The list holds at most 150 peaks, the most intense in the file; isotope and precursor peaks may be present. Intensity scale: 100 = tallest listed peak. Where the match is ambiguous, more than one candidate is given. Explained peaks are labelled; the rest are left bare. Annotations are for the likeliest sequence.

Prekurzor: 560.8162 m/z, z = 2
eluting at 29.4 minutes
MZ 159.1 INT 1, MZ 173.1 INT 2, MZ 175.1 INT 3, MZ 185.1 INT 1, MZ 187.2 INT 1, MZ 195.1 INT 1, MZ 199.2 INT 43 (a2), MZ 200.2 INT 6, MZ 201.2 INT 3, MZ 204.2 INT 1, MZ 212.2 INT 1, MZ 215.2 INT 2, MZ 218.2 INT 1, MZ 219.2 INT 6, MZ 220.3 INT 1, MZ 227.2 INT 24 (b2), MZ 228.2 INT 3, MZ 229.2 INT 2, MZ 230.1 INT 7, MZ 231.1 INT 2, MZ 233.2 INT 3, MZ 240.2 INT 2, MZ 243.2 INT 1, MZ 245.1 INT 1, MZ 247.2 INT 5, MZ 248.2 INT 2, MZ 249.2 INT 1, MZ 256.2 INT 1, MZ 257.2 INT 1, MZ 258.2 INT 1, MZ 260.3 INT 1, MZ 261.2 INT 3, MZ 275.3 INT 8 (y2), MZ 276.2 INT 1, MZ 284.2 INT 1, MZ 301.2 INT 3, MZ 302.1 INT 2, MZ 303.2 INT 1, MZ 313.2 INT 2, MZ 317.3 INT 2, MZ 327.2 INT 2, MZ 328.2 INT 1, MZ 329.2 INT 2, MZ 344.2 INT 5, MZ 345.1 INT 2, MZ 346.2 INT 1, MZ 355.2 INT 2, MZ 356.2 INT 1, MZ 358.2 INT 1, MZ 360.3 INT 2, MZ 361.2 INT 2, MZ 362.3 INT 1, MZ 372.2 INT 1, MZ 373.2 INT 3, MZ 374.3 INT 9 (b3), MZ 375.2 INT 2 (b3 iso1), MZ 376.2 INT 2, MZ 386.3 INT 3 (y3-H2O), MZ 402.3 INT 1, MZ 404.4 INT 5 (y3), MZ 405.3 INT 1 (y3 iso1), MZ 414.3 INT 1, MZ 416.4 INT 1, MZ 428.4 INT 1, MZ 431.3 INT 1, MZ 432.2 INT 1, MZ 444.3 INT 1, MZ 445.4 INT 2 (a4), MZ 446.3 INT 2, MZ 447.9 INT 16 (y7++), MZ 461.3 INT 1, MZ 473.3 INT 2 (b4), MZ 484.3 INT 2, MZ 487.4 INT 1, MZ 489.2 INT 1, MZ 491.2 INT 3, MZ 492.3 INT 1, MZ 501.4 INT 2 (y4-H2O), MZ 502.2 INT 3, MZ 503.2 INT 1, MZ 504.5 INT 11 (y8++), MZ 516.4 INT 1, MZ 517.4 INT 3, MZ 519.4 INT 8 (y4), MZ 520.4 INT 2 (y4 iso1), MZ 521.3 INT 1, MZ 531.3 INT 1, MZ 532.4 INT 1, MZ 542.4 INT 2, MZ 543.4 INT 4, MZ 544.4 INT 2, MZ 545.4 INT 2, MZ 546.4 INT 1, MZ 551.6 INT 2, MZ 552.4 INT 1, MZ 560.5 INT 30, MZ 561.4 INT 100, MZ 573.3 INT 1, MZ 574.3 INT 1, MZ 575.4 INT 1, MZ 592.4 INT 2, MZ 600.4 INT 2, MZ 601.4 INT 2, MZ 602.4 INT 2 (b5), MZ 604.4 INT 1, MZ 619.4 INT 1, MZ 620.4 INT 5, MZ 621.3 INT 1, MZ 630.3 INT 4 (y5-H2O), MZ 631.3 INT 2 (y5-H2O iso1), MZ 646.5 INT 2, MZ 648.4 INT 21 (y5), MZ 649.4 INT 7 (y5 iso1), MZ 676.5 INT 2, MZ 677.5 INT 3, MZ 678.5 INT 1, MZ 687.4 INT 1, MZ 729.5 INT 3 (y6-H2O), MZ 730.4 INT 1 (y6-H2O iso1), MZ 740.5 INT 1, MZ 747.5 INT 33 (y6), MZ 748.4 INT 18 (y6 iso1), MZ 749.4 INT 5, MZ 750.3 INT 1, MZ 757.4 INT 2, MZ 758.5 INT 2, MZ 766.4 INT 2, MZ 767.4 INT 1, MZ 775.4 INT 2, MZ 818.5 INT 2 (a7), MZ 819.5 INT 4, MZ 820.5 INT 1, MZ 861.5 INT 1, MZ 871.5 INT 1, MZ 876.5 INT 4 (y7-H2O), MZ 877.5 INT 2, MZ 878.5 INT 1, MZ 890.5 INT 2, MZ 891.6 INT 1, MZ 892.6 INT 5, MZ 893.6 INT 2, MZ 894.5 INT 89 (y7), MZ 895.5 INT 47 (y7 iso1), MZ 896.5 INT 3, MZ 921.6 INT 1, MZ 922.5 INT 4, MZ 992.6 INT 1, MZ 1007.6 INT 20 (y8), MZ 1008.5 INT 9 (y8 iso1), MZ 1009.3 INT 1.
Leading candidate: ILFVEDEKK [0.99]
Calculated mass: 1119.6176 Da
Error: +0.2 ppm
Cleavages seen: 7 of 8
Measured neutral mass: 1119.618 Da

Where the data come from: The sample: organism: enrichment culture (Acetobacterium wieringae and Comamonas sp.); material: cells; medium: H2/bicarbonate minimal medium; treatment: no isoprene; time: 10 days. The protein sample was treated with trypsin for digestion. For these measurements the instrument was Orbitrap Fusion Lumos and fragmentation was done by HCD. Expect fragment mass errors of up to 0.5 m/z.